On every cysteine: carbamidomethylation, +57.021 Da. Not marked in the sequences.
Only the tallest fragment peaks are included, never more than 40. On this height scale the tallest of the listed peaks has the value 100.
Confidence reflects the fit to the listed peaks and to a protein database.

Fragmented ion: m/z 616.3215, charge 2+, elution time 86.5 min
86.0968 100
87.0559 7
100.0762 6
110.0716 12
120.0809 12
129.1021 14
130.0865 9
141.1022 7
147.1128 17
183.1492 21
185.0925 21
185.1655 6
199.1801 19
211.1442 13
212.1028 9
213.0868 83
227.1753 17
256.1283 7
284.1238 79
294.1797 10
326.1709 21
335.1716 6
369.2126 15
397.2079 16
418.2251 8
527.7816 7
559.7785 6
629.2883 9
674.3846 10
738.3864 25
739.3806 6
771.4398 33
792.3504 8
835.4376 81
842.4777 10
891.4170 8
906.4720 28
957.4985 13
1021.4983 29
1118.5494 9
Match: IPDAPPTM(ox)VFK (prob. 99%)
Molecular formula: C57H90N12O16S
Theoretical neutral mass: 1230.6318 Da
Mass error: -2.8 ppm
Cleavages seen: 7 of 10
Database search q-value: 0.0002
Stretches of unproven order: P6-V9
Explained peaks:
ion	m/z
imm. L/I	86.10
imm. F	120.08
y1-H2O	129.10
y1-NH3	130.09
y1	147.11
a2	183.15
int PD-CO	185.09
b2	211.14
int PD	213.09
int PDA	284.12
y2	294.18
b3	326.17
a4	369.21
b4	397.21
y7++	418.23
y10-CH4SO++	527.78
y10++	559.78
y6-CH4SO	674.38
y6	738.39
y7-CH4SO	771.44
y7	835.44
y8-CH4SO	842.48
y8	906.47
y9-CH4SO	957.50
y9	1021.50
y10	1118.55

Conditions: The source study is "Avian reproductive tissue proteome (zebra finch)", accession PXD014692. Sampled organism(s): Taeniopygia guttata. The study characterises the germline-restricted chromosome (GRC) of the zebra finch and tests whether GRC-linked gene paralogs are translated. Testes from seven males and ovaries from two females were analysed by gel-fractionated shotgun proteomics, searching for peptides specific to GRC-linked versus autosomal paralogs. Sample conditions: run type: fraction series; extract: RIPA buffer protein extract, SDS-PAGE in-gel tryptic digest. Proteins were subjected to digestion with trypsin. Peptides were fragmented with HCD and the spectra were recorded on Q Exactive.